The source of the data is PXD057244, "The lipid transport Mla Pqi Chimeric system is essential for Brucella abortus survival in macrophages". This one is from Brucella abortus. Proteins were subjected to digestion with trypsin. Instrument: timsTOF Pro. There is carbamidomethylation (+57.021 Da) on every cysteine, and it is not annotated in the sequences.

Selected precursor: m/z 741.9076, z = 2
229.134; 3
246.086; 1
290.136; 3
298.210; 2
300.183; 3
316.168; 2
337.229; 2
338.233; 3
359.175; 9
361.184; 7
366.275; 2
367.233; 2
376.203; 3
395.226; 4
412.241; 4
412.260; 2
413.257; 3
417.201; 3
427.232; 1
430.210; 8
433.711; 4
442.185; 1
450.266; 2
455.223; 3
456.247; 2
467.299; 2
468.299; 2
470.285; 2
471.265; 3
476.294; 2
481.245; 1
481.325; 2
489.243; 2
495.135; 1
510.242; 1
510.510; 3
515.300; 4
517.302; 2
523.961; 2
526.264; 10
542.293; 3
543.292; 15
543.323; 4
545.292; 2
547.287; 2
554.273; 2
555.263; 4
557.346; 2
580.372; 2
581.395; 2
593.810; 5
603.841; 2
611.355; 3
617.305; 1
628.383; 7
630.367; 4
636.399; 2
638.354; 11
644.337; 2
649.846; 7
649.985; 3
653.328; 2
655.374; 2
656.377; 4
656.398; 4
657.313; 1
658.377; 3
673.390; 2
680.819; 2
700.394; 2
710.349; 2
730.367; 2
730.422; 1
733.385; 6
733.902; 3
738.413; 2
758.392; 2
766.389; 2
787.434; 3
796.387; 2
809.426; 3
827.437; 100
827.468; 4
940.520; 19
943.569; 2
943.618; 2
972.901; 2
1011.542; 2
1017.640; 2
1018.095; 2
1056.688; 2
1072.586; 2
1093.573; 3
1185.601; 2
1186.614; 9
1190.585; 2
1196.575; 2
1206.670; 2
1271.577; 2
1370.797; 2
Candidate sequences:
1. ALINMLPLQQGER: very strong, 99%
Mods: none; Mass error: -1.2 ppm; Protein: DNA gyrase subunit A (gyrA, Q57D40); Residues: 613-625; Neutral mass: 1481.801 Da
Marked peaks:
361.184 y(3)
489.243 y(4)
617.305 y(5)
827.437 y(7)
940.520 y(8)
1185.601 y(10)
649.846 y(11)(2+)
298.210 b(3)
412.260 b(4)
543.292 b(5)
656.377 b(6)
809.426 y(7)-H2O
395.226 b(4)-NH3
526.264 b(5)-NH3
515.300 a(5)
628.383 a(6)
733.385 precursor-NH3(2+)
359.175 internal INM
427.232 internal LQQG
653.328 internal PLQQGE